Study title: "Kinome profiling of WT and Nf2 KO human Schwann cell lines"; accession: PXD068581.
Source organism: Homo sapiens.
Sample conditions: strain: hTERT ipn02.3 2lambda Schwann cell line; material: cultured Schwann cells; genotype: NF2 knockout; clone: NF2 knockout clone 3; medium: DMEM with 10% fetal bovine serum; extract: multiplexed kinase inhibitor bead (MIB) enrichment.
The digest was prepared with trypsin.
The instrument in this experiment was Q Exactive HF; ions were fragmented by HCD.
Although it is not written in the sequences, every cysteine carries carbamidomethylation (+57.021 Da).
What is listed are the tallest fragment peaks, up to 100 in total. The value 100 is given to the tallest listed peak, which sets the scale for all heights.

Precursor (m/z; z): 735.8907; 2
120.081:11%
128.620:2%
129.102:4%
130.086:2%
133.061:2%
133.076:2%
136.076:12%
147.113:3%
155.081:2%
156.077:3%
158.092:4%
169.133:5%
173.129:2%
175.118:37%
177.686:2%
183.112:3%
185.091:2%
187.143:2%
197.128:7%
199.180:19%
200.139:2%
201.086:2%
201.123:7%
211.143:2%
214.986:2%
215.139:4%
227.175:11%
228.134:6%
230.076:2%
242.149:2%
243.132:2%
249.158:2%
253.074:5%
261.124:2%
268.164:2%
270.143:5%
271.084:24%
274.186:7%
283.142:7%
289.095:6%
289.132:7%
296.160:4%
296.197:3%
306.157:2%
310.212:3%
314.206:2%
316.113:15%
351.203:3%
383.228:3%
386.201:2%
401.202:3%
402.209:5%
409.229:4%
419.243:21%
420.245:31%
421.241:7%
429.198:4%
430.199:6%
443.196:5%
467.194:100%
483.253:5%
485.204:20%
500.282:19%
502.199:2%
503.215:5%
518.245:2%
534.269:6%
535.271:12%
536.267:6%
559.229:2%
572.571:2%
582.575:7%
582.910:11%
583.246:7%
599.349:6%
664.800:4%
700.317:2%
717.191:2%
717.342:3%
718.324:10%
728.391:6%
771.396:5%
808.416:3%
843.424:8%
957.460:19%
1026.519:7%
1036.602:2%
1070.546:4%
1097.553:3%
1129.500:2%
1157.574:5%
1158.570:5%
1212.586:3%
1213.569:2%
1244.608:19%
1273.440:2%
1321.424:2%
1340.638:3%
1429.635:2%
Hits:
- LLSSLNDEVPEVR	very high, 99%
Modifications: none; Elemental formula: C63H107N17O23; Monoisotopic mass: 1469.7726 Da; Intensity explained: 27%; Bonds covered: 10 of 12; From protein: Dynein axonemal assembly factor 5 (DNAAF5, Q86Y56); Organism: Homo sapiens; Cleavage: one end was not made by the enzyme
Identified fragments:
y1-NH3: 158.09
y1: 175.12
a2: 199.18
b2: 227.18
y2: 274.19
b3-H2O: 296.20
b3: 314.21
b4-H2O: 383.23
y3-NH3: 386.20
y4-NH3: 483.25
y4: 500.28
y5: 599.35
y6: 728.39
y7: 843.42
y8: 957.46
y9: 1070.55
y10: 1157.57
y10 13C: 1158.57
y11: 1244.61